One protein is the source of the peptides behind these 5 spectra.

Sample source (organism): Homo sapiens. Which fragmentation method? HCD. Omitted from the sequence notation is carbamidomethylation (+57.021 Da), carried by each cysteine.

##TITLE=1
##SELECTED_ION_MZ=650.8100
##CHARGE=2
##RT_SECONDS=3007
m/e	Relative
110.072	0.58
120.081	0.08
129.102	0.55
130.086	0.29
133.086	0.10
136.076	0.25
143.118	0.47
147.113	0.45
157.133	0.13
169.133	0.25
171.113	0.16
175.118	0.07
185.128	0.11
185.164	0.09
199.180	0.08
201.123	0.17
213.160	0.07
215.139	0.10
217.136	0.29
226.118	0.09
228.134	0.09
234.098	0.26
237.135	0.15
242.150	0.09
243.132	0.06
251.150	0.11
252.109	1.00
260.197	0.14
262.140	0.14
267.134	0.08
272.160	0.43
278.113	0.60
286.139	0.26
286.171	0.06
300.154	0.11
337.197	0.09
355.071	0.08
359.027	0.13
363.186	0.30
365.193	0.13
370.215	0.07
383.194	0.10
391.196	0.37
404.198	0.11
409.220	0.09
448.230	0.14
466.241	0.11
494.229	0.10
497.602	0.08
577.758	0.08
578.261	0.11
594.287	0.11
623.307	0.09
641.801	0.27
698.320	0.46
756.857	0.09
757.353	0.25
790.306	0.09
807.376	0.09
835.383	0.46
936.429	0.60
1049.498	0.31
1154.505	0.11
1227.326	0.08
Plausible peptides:
1. GGHLTHGFMTDK 99%
Marked peaks: 110.072 H immonium | 120.081 F immonium | 129.102 y1-H2O | 130.086 y1-NH3 | 147.113 y1 | 215.139 int(LT) | 234.098 b3-H2O | 251.150 int(HL) | 252.109 b3 | 262.140 y2 | 337.197 a4 | 363.186 y3 | 365.193 b4 | 404.198 b8++ | 409.220 int(GHLT) | 448.230 b5-H2O | 466.241 b5 | 494.229 y4 | 577.758 b11++ | 641.801 parent-H2O++ | 698.320 y6 | 835.383 y7 | 936.429 y8 | 1049.498 y9 | 1154.505 b11

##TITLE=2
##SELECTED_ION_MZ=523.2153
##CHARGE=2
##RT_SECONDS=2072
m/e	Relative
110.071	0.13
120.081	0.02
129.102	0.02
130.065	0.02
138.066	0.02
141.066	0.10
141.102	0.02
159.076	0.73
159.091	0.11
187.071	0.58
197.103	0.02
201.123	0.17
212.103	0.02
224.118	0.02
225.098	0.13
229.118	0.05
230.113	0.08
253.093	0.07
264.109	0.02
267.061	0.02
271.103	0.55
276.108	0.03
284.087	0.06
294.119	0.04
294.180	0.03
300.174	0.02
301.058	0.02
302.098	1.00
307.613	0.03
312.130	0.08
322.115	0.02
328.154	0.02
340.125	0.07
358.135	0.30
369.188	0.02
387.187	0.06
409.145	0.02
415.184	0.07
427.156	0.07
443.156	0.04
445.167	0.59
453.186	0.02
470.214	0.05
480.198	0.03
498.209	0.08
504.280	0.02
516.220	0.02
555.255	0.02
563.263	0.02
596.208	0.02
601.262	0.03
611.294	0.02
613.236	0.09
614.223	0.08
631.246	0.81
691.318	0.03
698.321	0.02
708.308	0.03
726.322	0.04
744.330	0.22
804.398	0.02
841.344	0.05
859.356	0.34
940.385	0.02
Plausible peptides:
1. DADLWSSHD 99%
Marked peaks: 110.071 H immonium | 159.076 a2 | 159.091 W immonium | 187.071 b2 | 197.103 int(SH-CO) | 201.123 int(DL-CO) | 225.098 int(SH) | 229.118 int(DL) | 253.093 y2-H2O | 271.103 y2 | 284.087 b3-H2O | 294.119 int(SSH-H2O) | 302.098 b3 | 312.130 int(SSH) | 340.125 y3-H2O | 358.135 y3 | 387.187 a4 | 415.184 b4 | 427.156 y4-H2O | 445.167 y4 | 498.209 int(WSSH) | 601.262 b5 | 613.236 y5-H2O | 631.246 y5 | 726.322 y6-H2O | 744.330 y6 | 841.344 y7-H2O | 859.356 y7

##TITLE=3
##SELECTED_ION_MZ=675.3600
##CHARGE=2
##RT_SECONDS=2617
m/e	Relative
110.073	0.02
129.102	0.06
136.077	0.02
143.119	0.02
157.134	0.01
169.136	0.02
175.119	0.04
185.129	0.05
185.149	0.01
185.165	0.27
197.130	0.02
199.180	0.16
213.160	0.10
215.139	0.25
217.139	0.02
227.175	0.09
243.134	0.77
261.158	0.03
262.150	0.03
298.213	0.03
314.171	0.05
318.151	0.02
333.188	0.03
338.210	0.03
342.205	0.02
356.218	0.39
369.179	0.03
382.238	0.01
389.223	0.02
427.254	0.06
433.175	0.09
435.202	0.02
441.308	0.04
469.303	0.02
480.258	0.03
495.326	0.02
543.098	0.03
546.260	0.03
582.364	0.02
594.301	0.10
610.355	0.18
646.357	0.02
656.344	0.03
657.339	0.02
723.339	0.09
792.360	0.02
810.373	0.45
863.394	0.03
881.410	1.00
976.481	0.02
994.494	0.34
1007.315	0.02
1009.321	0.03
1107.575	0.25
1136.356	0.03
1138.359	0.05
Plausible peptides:
1. LELIASENFASR 99%
Marked peaks: 157.134 int(IA-CO) | 175.119 y1 | 185.129 int(IA) | 199.180 int(LI-CO) | 215.139 a2 | 227.175 int(LI) | 243.134 b2 | 262.150 y2 | 298.213 int(LIA) | 333.188 y3 | 338.210 b3-H2O | 356.218 b3 | 427.254 int(ELIA) | 441.308 a4 | 469.303 b4 | 480.258 y4 | 594.301 y5 | 723.339 y6 | 792.360 y7-H2O | 810.373 y7 | 863.394 y8-H2O | 881.410 y8 | 976.481 y9-H2O | 994.494 y9 | 1107.575 y10

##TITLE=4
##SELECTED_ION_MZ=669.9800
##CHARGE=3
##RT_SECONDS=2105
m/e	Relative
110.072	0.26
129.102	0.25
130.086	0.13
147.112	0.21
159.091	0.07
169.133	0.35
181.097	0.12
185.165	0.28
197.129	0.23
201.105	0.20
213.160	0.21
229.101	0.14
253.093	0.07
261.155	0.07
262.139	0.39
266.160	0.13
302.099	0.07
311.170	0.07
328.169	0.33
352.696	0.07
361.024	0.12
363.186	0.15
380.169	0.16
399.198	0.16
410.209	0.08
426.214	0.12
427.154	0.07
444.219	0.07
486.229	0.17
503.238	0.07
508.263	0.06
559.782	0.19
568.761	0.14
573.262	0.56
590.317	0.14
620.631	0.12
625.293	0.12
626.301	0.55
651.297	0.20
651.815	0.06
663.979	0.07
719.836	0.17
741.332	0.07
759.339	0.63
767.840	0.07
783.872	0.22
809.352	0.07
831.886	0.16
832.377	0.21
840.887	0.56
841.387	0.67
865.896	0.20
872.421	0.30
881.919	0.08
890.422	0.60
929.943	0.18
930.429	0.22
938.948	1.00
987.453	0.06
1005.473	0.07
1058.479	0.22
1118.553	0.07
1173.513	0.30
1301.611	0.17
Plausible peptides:
1. MPVNGAHKDADLWSSHDK 99%
Marked peaks: 110.072 H immonium | 129.102 y1-H2O | 130.086 y1-NH3 | 147.112 y1 | 159.091 W immonium | 169.133 int(PV-CO) | 197.129 int(PV) | 201.105 a2 | 229.101 b2 | 253.093 int(HD) | 262.139 y2 | 266.160 int(HK) | 302.099 int(DAD) | 311.170 int(PVN) | 328.169 b3 | 380.169 y6++ | 399.198 y3 | 427.154 int(SSHD) | 486.229 y4 | 568.761 b11++ | 573.262 y5 | 625.293 b12++ | 626.301 y17+++ | 663.979 parent-H2O+++ | 719.836 y12++ | 741.332 y6-H2O | 759.339 y6 | 783.872 y14++ | 831.886 y15-H2O++ | 832.377 y15-NH3++ | 840.887 y15++ | 841.387 y15++ 13C | 872.421 y7 | 881.919 y16-NH3++ | 890.422 y16++ | 929.943 y17-H2O++ | 930.429 y17-NH3++ | 938.948 y17++ | 987.453 y8 | 1058.479 y9 | 1173.513 y10 | 1301.611 y11

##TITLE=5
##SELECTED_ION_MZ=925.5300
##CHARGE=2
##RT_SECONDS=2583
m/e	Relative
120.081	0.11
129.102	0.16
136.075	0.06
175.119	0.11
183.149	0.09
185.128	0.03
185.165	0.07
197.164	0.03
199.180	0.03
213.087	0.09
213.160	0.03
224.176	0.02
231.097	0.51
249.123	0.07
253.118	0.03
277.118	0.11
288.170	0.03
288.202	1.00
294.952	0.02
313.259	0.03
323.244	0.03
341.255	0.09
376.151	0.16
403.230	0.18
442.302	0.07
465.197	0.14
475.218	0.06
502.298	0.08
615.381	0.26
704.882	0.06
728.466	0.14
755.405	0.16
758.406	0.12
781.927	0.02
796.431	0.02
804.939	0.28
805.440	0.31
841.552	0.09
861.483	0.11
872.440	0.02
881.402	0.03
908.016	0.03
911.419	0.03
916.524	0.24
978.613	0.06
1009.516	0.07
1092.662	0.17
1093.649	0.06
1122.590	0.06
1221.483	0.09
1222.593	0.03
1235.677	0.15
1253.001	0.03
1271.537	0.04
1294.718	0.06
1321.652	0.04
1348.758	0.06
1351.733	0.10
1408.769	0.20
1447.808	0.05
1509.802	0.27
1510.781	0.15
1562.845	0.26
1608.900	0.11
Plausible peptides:
1. KIVTGGSDNHLILVDLR 99%
Marked peaks: 175.119 y1 | 185.165 int(IV-CO) | 213.160 int(IV) | 224.176 b2-H2O | 288.202 y2 | 313.259 a3 | 323.244 b3-H2O | 341.255 b3 | 403.230 y3 | 442.302 b4 | 502.298 y4 | 615.381 y5 | 704.882 y13++ | 728.466 y6 | 755.405 y14++ | 758.406 b8 | 781.927 b15++ | 796.431 y15-NH3++ | 804.939 y15++ | 805.440 y15++ 13C | 841.552 y7 | 861.483 y16++ | 872.440 b9 | 916.524 parent-H2O++ | 978.613 y8 | 1009.516 b10 | 1092.662 y9 | 1122.590 b11 | 1235.677 b12 | 1294.718 y11 | 1348.758 b13 | 1351.733 y12 | 1408.769 y13 | 1509.802 y14 | 1562.845 b15

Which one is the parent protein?
Serine hydroxymethyltransferase, cytosolic (SHMT1, P34896).

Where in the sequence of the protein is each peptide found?
MPVNGAHKDADLWSSHDK (3-20), DADLWSSHD (11-19), LELIASENFASR (48-59), GGHLTHGFMTDK (146-157), KIVTGGSDNHLILVDLR (348-364).

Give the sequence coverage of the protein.
The protein has 483 residues and they cover 59 of them (12%).